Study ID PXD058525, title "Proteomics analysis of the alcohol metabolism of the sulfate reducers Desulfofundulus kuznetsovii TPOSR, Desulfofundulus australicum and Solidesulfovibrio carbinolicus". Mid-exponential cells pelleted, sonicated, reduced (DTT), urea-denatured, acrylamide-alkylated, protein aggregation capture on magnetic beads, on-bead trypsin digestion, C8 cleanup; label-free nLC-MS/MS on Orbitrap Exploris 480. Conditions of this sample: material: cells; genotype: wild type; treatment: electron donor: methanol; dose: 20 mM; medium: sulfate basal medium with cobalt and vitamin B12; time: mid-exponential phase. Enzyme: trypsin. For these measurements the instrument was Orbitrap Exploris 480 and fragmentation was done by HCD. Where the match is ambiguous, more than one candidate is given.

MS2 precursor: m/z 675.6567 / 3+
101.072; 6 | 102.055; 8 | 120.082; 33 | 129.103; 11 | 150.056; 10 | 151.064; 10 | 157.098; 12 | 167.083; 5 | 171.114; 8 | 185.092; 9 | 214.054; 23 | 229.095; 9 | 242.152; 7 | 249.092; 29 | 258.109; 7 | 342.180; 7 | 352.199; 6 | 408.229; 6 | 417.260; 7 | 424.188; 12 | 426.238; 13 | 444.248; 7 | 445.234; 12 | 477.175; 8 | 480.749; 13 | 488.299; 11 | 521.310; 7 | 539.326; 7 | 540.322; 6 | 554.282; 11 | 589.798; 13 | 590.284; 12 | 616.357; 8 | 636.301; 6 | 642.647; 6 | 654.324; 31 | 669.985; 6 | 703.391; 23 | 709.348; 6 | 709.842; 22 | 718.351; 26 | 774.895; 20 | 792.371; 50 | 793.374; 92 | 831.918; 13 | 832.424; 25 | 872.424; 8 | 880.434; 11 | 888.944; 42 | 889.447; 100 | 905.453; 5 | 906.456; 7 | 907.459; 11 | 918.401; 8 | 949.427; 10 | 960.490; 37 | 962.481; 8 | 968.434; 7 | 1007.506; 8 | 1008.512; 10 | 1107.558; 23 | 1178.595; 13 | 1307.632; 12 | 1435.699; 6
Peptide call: TM[+15.9949]NNLQEAFAGESQANRK [99%]
PTMs: oxidation on M2
Error: +5.0 ppm
Matched intensity: 64%
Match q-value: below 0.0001
From protein: Rubrerythrin (C3Y92_09105, A0A4P6HKD0)
Location: 4-21
Precursor neutral mass: 2023.948 Da
Ion assignments: 101.072 immonium Q; 102.055 immonium E; 120.082 immonium F; 129.103 y1-H2O; 185.092 b2-CH4SO; 229.095 int(NN); 249.092 b2; 258.109 int(QE); 342.180 int(NNL); 352.199 y6²⁺; 417.260 y3; 445.234 y8²⁺; 477.175 b4; 480.749 y9²⁺; 488.299 y4; 554.282 y10²⁺; 589.798 y11²⁺; 616.357 y5; 654.324 y12²⁺; 669.985 precursor-NH3³⁺; 703.391 y6; 709.348 y13-H2O²⁺; 709.842 y13-NH3²⁺; 718.351 y13²⁺; 774.895 y14²⁺; 831.918 y15²⁺; 832.424 y7; 872.424 y8-NH3; 880.434 y16-NH3²⁺; 888.944 y16²⁺; 889.447 y8; 918.401 b8; 960.490 y9; 1107.558 y10; 1178.595 y11; 1307.632 y12; 1435.699 y13
Probably co-isolated: LGATTIPMSGGSTR/2 at m/z 674.85, with 171.114 b2; 242.152 b3; 444.248 b5; 792.371 y8; 905.453 y9